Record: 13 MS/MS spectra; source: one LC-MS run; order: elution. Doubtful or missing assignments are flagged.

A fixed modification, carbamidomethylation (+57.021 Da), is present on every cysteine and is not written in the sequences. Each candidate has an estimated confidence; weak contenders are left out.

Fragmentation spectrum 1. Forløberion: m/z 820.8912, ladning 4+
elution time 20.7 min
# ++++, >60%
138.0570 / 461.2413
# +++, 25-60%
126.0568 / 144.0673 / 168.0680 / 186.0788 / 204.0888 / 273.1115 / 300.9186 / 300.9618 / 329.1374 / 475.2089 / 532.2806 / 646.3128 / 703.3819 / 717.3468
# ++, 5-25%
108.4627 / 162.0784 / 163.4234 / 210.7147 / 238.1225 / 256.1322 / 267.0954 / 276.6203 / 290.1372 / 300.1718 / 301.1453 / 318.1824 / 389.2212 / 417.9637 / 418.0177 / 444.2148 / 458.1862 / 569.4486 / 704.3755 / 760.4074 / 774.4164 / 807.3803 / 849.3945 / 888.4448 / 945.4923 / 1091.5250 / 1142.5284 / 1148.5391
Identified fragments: nothing assigned
Proposed peptide: none found

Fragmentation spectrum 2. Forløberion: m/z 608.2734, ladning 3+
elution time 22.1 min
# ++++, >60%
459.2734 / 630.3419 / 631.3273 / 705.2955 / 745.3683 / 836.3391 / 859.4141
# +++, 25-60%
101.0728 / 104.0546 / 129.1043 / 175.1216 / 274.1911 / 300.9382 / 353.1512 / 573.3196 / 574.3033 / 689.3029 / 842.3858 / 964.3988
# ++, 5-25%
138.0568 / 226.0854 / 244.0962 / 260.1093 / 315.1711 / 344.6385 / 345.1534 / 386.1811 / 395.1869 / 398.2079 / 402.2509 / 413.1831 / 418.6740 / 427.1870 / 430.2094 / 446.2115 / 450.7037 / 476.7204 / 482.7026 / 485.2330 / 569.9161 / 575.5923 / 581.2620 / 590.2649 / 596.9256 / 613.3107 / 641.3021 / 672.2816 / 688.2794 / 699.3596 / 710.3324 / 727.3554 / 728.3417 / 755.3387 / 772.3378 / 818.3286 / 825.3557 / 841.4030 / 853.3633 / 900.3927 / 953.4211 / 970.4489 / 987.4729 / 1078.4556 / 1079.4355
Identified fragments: nothing assigned
Proposed peptide: no confident match

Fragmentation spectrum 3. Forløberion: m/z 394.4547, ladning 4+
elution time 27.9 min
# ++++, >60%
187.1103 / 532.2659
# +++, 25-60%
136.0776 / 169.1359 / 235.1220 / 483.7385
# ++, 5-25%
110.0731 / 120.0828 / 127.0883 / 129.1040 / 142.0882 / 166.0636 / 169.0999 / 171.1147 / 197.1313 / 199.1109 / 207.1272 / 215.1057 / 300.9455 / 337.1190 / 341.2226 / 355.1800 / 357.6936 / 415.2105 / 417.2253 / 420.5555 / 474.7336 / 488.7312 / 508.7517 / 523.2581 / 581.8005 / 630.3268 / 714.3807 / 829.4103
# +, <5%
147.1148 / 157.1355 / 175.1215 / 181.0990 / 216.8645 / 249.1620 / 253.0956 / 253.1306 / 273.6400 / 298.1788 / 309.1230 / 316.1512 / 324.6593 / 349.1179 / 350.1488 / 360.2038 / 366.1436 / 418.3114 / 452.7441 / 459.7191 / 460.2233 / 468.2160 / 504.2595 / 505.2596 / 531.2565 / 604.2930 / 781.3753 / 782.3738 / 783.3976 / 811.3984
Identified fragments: {"147.1148": "y1", "714.3807": "y6", "357.6936": "y6++", "829.4103": "y7", "415.2105": "y7++", "488.7312": "y8++", "129.1040": "y1-H2O", "811.3984": "y7-H2O", "157.1355": "a2", "110.0731": "imm. H", "120.0828": "imm. F"}
Proposed peptide: ALEGVEFDLTHTDK
How sure: 0.30

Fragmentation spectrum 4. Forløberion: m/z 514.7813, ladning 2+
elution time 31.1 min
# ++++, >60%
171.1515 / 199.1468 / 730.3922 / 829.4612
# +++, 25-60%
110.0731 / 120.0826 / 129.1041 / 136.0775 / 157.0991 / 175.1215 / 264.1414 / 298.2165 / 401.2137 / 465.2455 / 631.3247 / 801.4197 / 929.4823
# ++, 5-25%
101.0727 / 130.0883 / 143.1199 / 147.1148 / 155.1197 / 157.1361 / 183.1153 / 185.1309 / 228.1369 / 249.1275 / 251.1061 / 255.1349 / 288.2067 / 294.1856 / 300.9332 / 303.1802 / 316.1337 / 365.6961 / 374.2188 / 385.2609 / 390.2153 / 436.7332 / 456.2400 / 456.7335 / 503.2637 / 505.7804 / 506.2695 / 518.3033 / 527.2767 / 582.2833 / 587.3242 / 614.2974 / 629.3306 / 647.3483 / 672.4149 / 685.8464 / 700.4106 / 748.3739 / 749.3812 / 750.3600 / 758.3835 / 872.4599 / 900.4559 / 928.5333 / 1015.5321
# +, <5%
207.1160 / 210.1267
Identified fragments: nothing assigned
Proposed peptide: no confident match

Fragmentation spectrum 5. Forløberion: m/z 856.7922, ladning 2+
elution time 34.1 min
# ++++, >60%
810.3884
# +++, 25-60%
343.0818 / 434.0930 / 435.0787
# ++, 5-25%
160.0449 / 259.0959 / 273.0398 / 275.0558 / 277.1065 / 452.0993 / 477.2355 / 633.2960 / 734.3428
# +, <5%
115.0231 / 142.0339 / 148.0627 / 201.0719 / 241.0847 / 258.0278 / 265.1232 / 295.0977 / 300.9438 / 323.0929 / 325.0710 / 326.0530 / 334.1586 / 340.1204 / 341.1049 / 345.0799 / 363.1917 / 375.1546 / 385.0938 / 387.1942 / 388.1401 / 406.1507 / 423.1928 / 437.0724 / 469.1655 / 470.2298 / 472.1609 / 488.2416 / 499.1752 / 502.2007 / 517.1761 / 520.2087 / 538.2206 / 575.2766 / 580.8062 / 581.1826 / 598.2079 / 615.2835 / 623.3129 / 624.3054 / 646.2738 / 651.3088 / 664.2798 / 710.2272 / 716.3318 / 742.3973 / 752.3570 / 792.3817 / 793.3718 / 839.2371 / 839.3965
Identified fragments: nothing assigned
Proposed peptide: unassigned

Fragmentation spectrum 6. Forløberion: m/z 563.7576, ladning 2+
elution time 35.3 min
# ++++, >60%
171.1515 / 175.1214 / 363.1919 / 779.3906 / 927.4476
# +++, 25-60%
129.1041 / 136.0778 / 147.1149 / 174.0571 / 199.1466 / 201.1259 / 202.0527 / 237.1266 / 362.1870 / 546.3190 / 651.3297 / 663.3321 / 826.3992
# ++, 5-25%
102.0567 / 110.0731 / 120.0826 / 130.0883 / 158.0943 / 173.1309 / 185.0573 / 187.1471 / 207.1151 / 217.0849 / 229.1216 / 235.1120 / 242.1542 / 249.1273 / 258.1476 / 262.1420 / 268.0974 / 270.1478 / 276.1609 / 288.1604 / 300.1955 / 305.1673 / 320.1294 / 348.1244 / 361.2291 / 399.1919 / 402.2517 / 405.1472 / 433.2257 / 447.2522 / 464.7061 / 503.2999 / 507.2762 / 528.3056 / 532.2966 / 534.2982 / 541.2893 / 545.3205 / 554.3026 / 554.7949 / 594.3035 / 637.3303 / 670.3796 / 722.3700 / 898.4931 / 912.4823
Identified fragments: nothing assigned
Proposed peptide: unknown

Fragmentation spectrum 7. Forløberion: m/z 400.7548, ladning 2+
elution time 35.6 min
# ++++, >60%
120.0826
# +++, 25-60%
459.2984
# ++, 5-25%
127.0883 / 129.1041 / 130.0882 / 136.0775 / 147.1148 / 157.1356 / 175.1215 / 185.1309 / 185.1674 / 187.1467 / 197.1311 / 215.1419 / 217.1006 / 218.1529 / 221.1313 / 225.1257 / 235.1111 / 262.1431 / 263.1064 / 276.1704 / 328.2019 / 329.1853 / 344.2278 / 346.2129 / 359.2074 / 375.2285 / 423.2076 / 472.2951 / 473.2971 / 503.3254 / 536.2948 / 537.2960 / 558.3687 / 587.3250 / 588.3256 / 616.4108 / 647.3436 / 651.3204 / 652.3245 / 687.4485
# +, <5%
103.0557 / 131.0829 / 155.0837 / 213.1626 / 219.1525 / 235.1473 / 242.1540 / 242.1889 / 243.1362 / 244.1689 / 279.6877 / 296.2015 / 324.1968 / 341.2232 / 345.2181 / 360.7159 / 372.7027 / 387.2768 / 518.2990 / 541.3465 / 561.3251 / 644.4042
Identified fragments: {"147.1148": "y1", "218.1529": "y2", "346.2129": "y3", "459.2984": "y4", "558.3687": "y5", "279.6877": "y5++", "243.1362": "b2", "129.1041": "y1-H2O", "130.0882": "y1-NH3", "328.2019": "y3-H2O", "329.1853": "y3-NH3", "541.3465": "y5-NH3", "225.1257": "b2-H2O", "324.1968": "b3-H2O", "215.1419": "a2", "341.2232": "internal VIQ"}
Proposed peptide: ELVIQAK
How sure: 0.90
Probable second peptide in the scan: IAIKLDK (2+), giving b2 185.1309, y2 262.1431, y3 375.2285, y4 503.3254, y5 616.4108, y6 687.4485

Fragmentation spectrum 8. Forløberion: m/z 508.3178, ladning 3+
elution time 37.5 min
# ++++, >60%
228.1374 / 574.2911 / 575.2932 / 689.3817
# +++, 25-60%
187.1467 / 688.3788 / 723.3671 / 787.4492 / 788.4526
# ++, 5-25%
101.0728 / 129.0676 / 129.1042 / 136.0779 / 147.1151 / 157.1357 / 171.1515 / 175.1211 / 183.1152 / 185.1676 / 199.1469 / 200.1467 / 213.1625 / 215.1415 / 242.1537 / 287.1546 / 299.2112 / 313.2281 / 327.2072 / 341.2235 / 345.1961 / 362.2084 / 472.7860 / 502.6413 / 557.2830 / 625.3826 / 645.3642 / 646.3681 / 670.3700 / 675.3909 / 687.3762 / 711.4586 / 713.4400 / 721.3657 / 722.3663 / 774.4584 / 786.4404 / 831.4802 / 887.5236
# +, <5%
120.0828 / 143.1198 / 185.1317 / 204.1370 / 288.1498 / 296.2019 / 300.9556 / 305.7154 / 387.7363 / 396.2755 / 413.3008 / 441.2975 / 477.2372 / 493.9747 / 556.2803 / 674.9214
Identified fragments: nothing assigned
Proposed peptide: none found

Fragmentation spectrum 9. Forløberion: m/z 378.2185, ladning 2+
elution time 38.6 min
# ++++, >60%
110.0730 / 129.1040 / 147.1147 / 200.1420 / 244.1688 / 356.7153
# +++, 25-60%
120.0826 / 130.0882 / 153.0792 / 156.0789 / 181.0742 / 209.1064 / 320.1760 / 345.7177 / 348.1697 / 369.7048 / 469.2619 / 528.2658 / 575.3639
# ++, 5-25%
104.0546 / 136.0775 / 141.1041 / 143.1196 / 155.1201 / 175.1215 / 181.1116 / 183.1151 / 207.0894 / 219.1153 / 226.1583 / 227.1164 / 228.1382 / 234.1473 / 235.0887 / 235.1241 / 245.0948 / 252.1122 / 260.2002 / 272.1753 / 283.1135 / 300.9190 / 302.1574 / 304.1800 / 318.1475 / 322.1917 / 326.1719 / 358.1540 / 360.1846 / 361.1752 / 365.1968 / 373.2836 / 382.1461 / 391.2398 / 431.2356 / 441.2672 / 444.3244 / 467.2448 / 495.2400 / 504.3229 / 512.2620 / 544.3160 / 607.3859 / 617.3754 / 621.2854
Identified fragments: nothing assigned
Proposed peptide: no confident match

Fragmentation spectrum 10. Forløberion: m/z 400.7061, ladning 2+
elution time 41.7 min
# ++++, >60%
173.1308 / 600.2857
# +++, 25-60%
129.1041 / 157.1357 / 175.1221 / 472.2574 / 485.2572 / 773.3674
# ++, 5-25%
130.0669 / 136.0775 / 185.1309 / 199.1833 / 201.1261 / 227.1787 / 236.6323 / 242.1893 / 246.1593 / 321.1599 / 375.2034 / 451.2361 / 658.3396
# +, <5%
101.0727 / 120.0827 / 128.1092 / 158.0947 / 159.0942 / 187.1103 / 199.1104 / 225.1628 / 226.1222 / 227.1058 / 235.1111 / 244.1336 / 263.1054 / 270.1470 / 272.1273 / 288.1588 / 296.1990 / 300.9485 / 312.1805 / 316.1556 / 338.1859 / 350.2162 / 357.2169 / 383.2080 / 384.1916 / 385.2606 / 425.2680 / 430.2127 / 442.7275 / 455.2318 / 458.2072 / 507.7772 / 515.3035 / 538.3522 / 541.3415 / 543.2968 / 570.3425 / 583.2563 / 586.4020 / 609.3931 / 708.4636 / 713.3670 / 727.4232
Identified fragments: {"175.1221": "y1", "312.1805": "y2", "600.2857": "y5", "713.3670": "y6", "201.1261": "b2", "158.0947": "y1-NH3", "235.1111": "y4-NH3++", "583.2563": "y5-NH3", "384.1916": "b4-H2O", "173.1308": "a2"}
Proposed peptide: SLNSSHR
How sure: 0.30

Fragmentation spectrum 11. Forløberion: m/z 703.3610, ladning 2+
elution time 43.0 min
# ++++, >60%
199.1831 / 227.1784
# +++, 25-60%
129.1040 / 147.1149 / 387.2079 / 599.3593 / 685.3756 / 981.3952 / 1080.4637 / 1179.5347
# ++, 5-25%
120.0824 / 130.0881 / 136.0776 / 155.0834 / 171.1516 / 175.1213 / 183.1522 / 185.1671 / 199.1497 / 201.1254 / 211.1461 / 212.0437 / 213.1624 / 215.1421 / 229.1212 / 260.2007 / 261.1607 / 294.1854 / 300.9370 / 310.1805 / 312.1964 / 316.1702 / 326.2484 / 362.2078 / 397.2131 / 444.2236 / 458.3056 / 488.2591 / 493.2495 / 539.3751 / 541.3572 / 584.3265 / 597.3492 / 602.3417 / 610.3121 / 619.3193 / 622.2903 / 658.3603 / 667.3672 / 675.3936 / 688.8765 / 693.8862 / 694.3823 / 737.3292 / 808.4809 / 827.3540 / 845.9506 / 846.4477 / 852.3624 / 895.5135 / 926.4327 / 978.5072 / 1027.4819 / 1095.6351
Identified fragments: {"147.1149": "y1", "261.1607": "y2", "362.2078": "y3", "493.2495": "y4", "622.2903": "y5", "737.3292": "y6", "981.3952": "y8", "1080.4637": "y9", "1179.5347": "y10", "227.1784": "b2", "326.2484": "b3", "129.1040": "y1-H2O", "130.0881": "y1-NH3", "199.1831": "a2"}
Proposed peptide: ILVVEDDEMTNK
How sure: 0.98

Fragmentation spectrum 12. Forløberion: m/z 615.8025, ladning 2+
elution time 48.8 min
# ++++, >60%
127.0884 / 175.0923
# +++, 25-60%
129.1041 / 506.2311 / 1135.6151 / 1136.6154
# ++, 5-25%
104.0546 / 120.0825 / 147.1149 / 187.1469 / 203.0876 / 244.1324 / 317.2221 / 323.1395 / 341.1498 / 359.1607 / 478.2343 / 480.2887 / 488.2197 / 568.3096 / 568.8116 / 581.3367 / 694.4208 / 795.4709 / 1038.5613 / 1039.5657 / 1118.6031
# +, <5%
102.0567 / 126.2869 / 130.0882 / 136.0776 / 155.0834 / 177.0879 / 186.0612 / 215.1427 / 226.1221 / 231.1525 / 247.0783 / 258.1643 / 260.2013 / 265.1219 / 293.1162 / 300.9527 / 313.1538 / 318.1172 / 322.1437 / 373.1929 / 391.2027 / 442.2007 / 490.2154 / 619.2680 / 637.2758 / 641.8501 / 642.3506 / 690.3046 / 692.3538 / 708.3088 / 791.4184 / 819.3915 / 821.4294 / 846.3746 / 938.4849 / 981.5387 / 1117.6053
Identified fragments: nothing assigned
Proposed peptide: unknown

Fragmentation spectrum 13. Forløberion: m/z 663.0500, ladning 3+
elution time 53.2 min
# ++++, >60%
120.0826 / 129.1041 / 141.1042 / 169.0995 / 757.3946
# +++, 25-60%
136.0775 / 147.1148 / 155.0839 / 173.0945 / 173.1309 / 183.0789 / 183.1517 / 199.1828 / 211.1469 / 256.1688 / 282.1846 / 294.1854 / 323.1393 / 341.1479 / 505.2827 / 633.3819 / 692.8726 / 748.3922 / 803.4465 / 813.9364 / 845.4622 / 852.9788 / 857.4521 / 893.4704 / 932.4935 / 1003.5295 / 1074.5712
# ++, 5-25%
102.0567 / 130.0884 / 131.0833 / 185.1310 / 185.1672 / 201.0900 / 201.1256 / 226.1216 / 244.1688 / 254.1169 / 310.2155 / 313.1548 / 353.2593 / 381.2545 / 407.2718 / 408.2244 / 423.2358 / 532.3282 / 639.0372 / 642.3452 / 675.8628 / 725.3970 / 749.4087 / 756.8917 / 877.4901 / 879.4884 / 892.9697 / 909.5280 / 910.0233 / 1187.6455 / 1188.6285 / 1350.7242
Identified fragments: nothing assigned
Proposed peptide: not identified

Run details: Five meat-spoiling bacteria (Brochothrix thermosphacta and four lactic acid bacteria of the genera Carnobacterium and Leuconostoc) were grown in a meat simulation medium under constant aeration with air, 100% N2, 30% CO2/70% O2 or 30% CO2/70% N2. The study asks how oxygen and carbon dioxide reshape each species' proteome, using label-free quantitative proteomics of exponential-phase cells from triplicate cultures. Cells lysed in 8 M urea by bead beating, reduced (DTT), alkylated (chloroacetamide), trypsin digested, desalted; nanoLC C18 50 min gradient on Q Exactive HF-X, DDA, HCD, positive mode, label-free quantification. The sample: material: bacterial cells; medium: meat simulation medium; time: exponential growth phase. Cleavage enzyme: trypsin. Instrument = Q Exactive HF-X; fragmentation = HCD.